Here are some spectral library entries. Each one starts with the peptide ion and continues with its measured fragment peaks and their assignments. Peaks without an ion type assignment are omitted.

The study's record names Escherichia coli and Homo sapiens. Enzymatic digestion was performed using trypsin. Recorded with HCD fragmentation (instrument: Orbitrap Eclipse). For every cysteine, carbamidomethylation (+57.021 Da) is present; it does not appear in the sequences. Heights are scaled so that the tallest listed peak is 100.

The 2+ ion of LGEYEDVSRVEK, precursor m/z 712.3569
BEGIN PEAKS
> 102.055  16 immonium E
> 129.102  23 y1-18
> 130.086  13 y1-17
> 136.075  66 immonium Y
> 143.118  9 a2
> 147.113  28 y1
> 171.113  49 b2
> 187.071  17 int. GE
> 258.145  20 y2-18
> 265.118  22 int. EY-28
> 272.160  12 a3
> 275.102  8 int. EY-18
> 276.155  14 y2
> 293.113  22 int. EY
> 300.155  67 b3
> 350.135  12 int. GEY
> 375.224  8 y3
> 408.140  8 int. YED
> 435.223  10 a4
> 463.219  10 b4
> 479.177  7 int. GEYE
> 531.325  12 y4
> 562.783  35 y9^2
> 618.299  20 y10-18^2
> 618.357  45 y5
> 627.305  18 y10^2
> 655.815  54 y11^2
> 703.352  18 parent-18^2
> 707.288  7 b6
> 717.425  52 y6
> 814.440  9 y7-18
> 832.452  92 y7
> 943.484  12 y8-18
> 944.471  8 y8-17
> 961.493  100 y8
> 1049.487  14 b9
> 1120.562  7 a10
> 1124.555  80 y9
> 1148.557  12 b10
> 1253.601  11 y10
> 1277.600  20 b11
> 1310.619  27 y11
END PEAKS
Estimated confidence: 99%

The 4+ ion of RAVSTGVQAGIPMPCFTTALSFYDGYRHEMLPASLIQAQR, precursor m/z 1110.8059
BEGIN PEAKS
> 136.076  3 immonium Y
> 169.097  3 int. PA
> 175.118  9 y1
> 189.087  3 int. ST
> 201.105  11 int. PM-28
> 229.101  6 int. PM
> 230.095  7 int. PC-28
> 258.090  17 int. PC
> 336.195  7 b7^2
> 400.225  11 b8^2
> 405.159  6 int. PCF
> 435.743  12 b9^2
> 464.254  16 b10^2
> 492.287  5 y9^2
> 506.206  4 int. PCFT
> 520.796  4 b11^2
> 572.314  12 b6
> 615.358  4 y5
> 671.383  15 b7
> 799.441  12 b8
> 870.481  6 b9
> 899.507  3 a10
> 927.500  63 b10
> 935.490  36 y16^2
> 983.564  22 y9
> 993.006  3 y17^2
> 1012.589  48 a11
> 1040.584  100 b11
> 1058.183  25 y27^3
> 1074.533  7 y18^2
> 1096.655  4 y10
> 1134.212  8 y29^3
> 1148.067  9 y19^2
> 1191.587  35 y20^2
> 1227.690  5 y11
> 1239.619  4 y21-17^2
> 1240.682  13 a13
> 1248.130  26 y21^2
> 1268.677  39 b13
> 1283.643  17 y22^2
> 1334.173  16 y23^2
> 1375.700  5 y24-18^2
> 1376.185  4 y24-17^2
> 1384.696  15 y24^2
> 1458.229  8 y25^2
> 1458.730  24 y25^2 M+1
> 1493.785  6 y13
> 1529.729  4 y26-17^2
> 1538.241  9 y26^2
> 1578.258  6 y27-17^2
> 1586.771  38 y27^2
> 1692.308  3 y29-17^2
> 1700.816  22 y29^2
> 1701.317  57 y29^2 M+1
END PEAKS
Estimated confidence: 99%

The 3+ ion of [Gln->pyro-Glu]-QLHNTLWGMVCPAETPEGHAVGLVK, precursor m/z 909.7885
BEGIN PEAKS
> 110.071  44 immonium H
> 129.102  36 y1-18
> 133.043  20 immonium C(cam)
> 147.112  30 y1
> 159.091  17 immonium W
> 197.128  41 a2
> 225.123  22 b2
> 246.181  14 y2
> 298.140  31 int. PAE
> 362.182  21 b3
> 399.188  17 int. PAET
> 416.287  19 y4
> 476.227  32 b4
> 503.788  31 y10^2
> 559.263  19 b5-18
> 577.273  51 b5
> 591.290  16 int. PEGHAV
> 672.345  34 b6-18
> 690.357  49 b6
> 702.877  20 y14^2
> 774.381  22 y15-17^2
> 782.893  21 y15^2
> 876.434  31 b7
> 933.459  66 b8
> 1006.567  100 y10
> 1036.501  18 a9
> 1064.499  65 b9
> 1107.613  37 y11
> 1163.568  61 b10
> 1232.591  13 b23-18^2
> 1299.653  39 y24-18^2
> 1323.599  39 b11
> 1404.746  63 y14
END PEAKS
Estimated confidence: 99%

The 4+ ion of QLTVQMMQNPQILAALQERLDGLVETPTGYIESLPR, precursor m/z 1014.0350
BEGIN PEAKS
> 136.075  7 immonium Y
> 171.113  8 int. GL
> 175.119  7 y1
> 199.108  9 int. TP
> 201.123  5 int. TV
> 214.155  10 a2
> 226.118  30 int. PQ
> 227.175  5 int. IL
> 229.118  11 int. LD
> 242.150  15 b2
> 243.134  5 int. IE
> 260.107  4 int. QM
> 272.172  18 y2
> 325.187  5 b3-18
> 326.170  6 b3-17
> 329.181  6 int. TVQ
> 330.166  6 int. VET
> 339.202  11 int. PQI
> 340.161  8 int. QNP
> 343.198  6 b3
> 391.147  5 int. QMM
> 424.254  6 b4-18
> 425.241  8 b4-17
> 442.266  7 b4
> 452.287  5 int. PQIL
> 472.288  18 y4
> 552.313  6 b5-18
> 553.301  7 b5-17
> 566.804  31 y10^2
> 570.326  9 b5
> 601.330  16 y5
> 617.328  7 y11^2
> 684.345  11 b6-17
> 701.367  7 b6
> 714.416  17 y6
> 877.481  12 y7
> 934.498  25 y8
> 960.460  5 b8
> 1035.545  17 y9
> 1057.487  11 b9-17
> 1074.509  14 b9
> 1114.588  5 y10-18
> 1132.599  100 y10
> 1233.647  19 y11
> 1264.682  5 y23^2
> 1296.691  7 b23^2
> 1299.619  5 b11
> 1312.710  5 y24-17^2
> 1362.689  17 y12
> 1363.693  25 y12 M+1
> 1461.754  6 y13
> 1462.766  9 y13 M+1
> 1481.803  5 y27-17^2
END PEAKS
Estimated confidence: 99%

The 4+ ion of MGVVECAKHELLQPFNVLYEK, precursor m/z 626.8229
BEGIN PEAKS
> 110.071  21 immonium H
> 120.081  73 immonium F
> 129.102  45 y1-18
> 136.076  22 immonium Y
> 147.113  28 y1
> 189.069  39 b2
> 256.166  59 int. GVV
> 258.145  14 y2-18
> 276.155  15 y2
> 288.138  43 b3
> 327.203  15 int. NVL
> 359.172  25 int. PFN
> 439.219  45 y3
> 458.241  14 int. PFNV
> 505.272  40 y8^2
> 552.303  54 y4
> 571.261  17 b10^2
> 651.372  23 y5
> 676.273  15 b6
> 684.344  25 b12^2
> 739.861  12 b13-17^2
> 748.375  49 b13^2
> 765.414  84 y6
> 912.482  23 y7
> 1009.535  100 y8
END PEAKS
Estimated confidence: 99%